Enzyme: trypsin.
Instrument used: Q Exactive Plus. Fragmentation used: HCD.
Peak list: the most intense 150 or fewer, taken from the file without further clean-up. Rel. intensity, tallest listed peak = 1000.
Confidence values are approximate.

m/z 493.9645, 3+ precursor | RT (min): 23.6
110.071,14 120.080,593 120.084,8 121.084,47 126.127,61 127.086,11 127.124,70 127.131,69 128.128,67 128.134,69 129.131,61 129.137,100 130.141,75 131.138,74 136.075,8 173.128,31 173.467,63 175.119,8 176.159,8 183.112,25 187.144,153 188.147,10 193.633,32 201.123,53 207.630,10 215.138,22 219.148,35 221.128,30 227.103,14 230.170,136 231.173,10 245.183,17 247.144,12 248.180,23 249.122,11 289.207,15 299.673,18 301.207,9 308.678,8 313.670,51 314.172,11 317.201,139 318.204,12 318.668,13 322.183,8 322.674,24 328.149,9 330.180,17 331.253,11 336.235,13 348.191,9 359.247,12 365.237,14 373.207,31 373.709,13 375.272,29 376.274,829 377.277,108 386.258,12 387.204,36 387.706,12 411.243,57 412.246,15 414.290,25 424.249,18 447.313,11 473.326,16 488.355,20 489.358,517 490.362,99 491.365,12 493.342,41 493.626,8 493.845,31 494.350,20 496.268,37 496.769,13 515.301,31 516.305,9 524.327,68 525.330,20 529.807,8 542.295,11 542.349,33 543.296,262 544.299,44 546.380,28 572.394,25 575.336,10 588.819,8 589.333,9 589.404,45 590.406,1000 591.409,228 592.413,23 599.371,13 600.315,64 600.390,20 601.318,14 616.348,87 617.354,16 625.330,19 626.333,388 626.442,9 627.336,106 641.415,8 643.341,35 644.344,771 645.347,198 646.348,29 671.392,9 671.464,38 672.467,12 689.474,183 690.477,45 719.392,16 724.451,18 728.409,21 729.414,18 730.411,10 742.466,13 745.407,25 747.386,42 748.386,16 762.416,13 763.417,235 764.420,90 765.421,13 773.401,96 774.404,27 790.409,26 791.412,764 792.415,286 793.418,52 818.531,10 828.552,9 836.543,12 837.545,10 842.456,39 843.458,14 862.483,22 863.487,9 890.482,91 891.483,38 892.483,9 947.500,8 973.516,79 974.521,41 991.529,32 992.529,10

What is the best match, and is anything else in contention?
#1 [TMT6plex]-SPETFVTIK[TMT6plex], 99%

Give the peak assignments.
ion	m/z
Imm-F	120.080
Imm-F 13C	121.084
tag reporter	126.127
tag reporter	127.124
tag reporter	127.131
tag reporter	128.128
tag reporter	128.134
tag reporter	129.131
tag reporter	129.137
tag reporter	130.141
tag reporter	131.138
internal VT-CO	173.128
internal VT-H2O	183.112
internal TI-CO	187.144
internal TI-CO 13C	188.147
internal VT	201.123
internal TI	215.138
internal FV-CO	219.148
internal TF-CO	221.128
internal PE	227.103
cleaved tag	230.170
cleaved tag 13C	231.173
y2++	245.183
internal FV	247.144
internal TF	249.122
a1+	289.207
b1+	317.201
b1+ 13C	318.204
internal PET	328.149
internal TFV-H2O	330.180
y4-H2O++	336.235
internal TFV	348.191
y1-NH3+	359.247
y1+	376.274
y1+ 13C	377.277
a2+	386.258
y2+	489.358
y2+ 13C	490.362
y2+ 13C2	491.365
a3+	515.301
a3+ 13C	516.305
b3+	543.296
b3+ 13C	544.299
y3-H2O+	572.394
y3+	590.406
y3+ 13C	591.409
y3+ 13C2	592.413
a4+	616.348
a4+ 13C	617.354
b4-H2O+	626.333
b4-H2O+ 13C	627.336
b4+	644.344
b4+ 13C	645.347
b4+ 13C2	646.348
y4-H2O+	671.464
y4-H2O+ 13C	672.467
y4+	689.474
y4+ 13C	690.477
a5+	763.417
a5+ 13C	764.420
a5+ 13C2	765.421
b5-H2O+	773.401
b5-H2O+ 13C	774.404
b5+	791.412
b5+ 13C	792.415
b5+ 13C2	793.418
y5-H2O+	818.531
y5+	836.543
y5+ 13C	837.545
a6+	862.483
a6+ 13C	863.487
b6+	890.482
b6+ 13C	891.483
b6+ 13C2	892.483
b7-H2O+	973.516
b7-H2O+ 13C	974.521
b7+	991.529
b7+ 13C	992.529

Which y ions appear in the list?
y1, y2, y3, y4 and y5.

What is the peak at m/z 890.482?
For m/z 890.482, the assignment is b6+: the first 6 residues (SPETFV), charge 1+.